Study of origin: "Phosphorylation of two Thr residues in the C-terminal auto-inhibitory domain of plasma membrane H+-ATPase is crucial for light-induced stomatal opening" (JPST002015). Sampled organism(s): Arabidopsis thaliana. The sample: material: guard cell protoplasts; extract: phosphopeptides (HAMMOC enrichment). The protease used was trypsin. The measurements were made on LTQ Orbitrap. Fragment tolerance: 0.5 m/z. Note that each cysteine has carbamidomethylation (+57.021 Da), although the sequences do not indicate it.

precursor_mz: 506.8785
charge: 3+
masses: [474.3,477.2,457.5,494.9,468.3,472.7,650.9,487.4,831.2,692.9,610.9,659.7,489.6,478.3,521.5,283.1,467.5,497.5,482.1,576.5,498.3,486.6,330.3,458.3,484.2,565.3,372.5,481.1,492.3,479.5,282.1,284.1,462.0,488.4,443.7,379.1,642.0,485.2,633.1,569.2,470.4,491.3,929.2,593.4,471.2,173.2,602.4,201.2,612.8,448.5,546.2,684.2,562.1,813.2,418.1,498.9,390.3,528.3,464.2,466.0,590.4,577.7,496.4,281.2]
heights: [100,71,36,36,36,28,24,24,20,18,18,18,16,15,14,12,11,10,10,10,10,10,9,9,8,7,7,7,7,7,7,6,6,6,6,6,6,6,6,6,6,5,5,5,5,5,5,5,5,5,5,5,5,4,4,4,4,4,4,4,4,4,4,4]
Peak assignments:
173.2  a2
201.2  b2
330.3  y6-H3PO4 2+
390.3  y3
443.7  y7 2+
472.7  b9-H3PO4 2+
474.3  prec-H3PO4 3+
477.2  y4
478.3  y4 iso1
487.4  y8 2+
521.5  b9 2+
546.2  b5
565.3  b10 2+
590.4  y5
602.4  y10 2+
610.9  y11-H3PO4 2+
650.9  y11-H2O 2+
659.7  y11 2+
831.2  b8-H3PO4
929.2  b8
Best hit: SIDTESES(+79.97)ISQDK 95%
Modifications: phosphorylation on S8
Intensity explained: 50%
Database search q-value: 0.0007